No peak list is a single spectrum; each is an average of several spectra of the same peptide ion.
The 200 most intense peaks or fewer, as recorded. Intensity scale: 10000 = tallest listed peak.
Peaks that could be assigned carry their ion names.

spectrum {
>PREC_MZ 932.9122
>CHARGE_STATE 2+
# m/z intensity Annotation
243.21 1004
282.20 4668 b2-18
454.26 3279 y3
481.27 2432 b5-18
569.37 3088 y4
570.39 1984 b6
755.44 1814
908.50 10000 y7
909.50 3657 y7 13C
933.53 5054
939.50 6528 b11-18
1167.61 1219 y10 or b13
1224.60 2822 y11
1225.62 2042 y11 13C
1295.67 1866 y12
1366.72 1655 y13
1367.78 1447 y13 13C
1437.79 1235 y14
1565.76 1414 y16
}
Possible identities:
* W[Oxidation]PGAAAAGSGDPLEDFC[Carbamidomethyl]K	99%
Monoisotopic mass: 1863.8098 Da | Matched intensity: 86%

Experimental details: Organism(s): Zea mays. MS2 fragmentation method: HCD. Fragments were measured at unit resolution, so match them within 0.5 m/z.